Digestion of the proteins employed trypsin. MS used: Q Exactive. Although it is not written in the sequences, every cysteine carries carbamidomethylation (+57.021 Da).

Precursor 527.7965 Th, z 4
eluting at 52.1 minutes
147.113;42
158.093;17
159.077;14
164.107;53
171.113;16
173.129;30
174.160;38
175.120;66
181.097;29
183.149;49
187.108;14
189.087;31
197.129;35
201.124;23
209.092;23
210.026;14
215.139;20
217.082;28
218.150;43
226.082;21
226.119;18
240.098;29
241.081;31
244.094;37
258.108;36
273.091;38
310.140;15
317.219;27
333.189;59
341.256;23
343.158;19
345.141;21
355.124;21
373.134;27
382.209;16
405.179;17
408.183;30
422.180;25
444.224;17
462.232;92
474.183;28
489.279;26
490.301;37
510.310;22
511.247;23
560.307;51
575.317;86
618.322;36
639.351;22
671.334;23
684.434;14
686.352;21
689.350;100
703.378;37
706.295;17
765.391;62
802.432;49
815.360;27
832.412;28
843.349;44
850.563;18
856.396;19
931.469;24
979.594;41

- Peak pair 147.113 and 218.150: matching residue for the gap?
  Gap: 71.037 | Match: alanine (A) | Residue mass: 71.037

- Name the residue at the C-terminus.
  Residue: lysine (K).

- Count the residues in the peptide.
  Residues: 19.

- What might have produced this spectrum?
  KIVKPQGVEPTEIENEVAK
How sure: 99%

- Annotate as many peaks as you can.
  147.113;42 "y1"
158.093;17 "?"
159.077;14 "?"
164.107;53 "?"
171.113;16 "?"
173.129;30 "?"
174.160;38 "?"
175.120;66 "?"
181.097;29 "?"
183.149;49 "?"
187.108;14 "?"
189.087;31 "?"
197.129;35 "?"
201.124;23 "y2-NH3"
209.092;23 "?"
210.026;14 "?"
215.139;20 "?"
217.082;28 "?"
218.150;43 "y2"
226.082;21 "?"
226.119;18 "?"
240.098;29 "?"
241.081;31 "?"
244.094;37 "?"
258.108;36 "?"
273.091;38 "?"
310.140;15 "?"
317.219;27 "y3"
333.189;59 "?"
341.256;23 "b3"
343.158;19 "?"
345.141;21 "?"
355.124;21 "ENE-H2O internal"
373.134;27 "ENE internal"
382.209;16 "PQGV internal"
405.179;17 "?"
408.183;30 "?"
422.180;25 "?"
444.224;17 "?"
462.232;92 "?"
474.183;28 "?"
489.279;26 "?"
490.301;37 "b9^2"
510.310;22 "?"
511.247;23 "?"
560.307;51 "y5"
575.317;86 "?"
618.322;36 "?"
639.351;22 "?"
671.334;23 "y6-H2O"
684.434;14 "?"
686.352;21 "?"
689.350;100 "y6"
703.378;37 "?"
706.295;17 "?"
765.391;62 "?"
802.432;49 "y7"
815.360;27 "?"
832.412;28 "?"
843.349;44 "?"
850.563;18 "?"
856.396;19 "?"
931.469;24 "y8"
979.594;41 "b9"
Likely co-fragmented peptide: SEQEFQEQLESAR, charge 3, m/z 527.58; its peaks: 175.120 [y1] | 217.082 [b2] | 333.189 [y3] | 345.141 [b3] | 462.232 [y4] | 474.183 [b4] | 575.317 [y5] | 703.378 [y6]